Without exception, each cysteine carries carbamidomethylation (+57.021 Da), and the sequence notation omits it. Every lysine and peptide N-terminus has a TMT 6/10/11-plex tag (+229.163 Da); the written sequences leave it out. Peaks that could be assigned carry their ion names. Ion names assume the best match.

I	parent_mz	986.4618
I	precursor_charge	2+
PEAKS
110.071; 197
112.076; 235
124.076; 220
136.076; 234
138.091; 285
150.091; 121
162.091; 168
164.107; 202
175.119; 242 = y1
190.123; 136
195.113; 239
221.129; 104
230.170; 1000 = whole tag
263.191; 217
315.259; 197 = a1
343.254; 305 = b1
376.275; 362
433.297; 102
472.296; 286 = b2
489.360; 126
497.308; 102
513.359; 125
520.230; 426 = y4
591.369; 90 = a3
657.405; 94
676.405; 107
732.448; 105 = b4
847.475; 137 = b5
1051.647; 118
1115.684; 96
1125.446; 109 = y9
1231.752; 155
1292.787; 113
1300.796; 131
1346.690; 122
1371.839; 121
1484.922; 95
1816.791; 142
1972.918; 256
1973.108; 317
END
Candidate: IEFLDEVMMDACNR, 90%
Mods: only the fixed ones | Molecular formula: C80[13C]4H135N20[15N]O27S3 | Explained intensity: 36% | Bond coverage: 6 of 13 | Protein's organism: Homo sapiens | Residues the ladder does not order: F3-L4, E6-D10, A11-N13

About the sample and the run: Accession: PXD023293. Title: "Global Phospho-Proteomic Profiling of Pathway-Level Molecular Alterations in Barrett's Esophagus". The sample under study is from Homo sapiens. The sample: material: esophageal biopsy; multiplexed: Barrett's esophagus, paired adjacent normal and non-Barrett's control biopsies. The peptides result from digestion with trypsin. Run on Q Exactive HF-X. These are deconvoluted peaks, so an ion of higher charge, the precursor included, can appear at its 1+ m/z.